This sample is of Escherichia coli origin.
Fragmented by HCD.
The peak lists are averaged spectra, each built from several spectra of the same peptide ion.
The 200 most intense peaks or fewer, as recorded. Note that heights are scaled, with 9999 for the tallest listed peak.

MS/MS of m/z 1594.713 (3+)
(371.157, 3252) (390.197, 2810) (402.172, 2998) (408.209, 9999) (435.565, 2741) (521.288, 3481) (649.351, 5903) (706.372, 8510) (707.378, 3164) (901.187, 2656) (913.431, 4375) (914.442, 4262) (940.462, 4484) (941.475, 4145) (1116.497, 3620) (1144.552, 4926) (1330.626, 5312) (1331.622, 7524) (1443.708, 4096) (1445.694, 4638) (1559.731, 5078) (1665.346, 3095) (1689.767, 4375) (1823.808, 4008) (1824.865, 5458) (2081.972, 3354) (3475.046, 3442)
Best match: N(deam)GSPSGEGMTGVTNN(deam)GRDVLEQN(deam)GDGVGGSITYDIGEGFSFGGAISSSK (0.35); alternatively NGSPSGEGMTGVTN(deam)N(deam)GRDVLEQN(deam)GDGVGGSITYDIGEGFSFGGAISSSK (0.10); alternatively N(deam)GSPSGEGMTGVTN(deam)NGRDVLEQN(deam)GDGVGGSITYDIGEGFSFGGAISSSK (0.05); alternatively N(deam)GSPSGEGMTGVTN(deam)N(deam)GRDVLEQNGDGVGGSITYDIGEGFSFGGAISSSK (0.05); alternatively something unlisted (0.45)
The doubt is over which residue is modified.
Fragment assignments (best match): 408.209 [y4], 521.288 [y5], 649.351 [y7], 706.372 [y8], 940.462 [y10], 1144.552 [y12], 1330.626 [y14], 1443.708 [y15], 390.197 [y4-H2O], 371.157 [int. PSGE], 707.378 [y8 iso1], 941.475 [y10 iso1], 1331.622 [y14 iso1]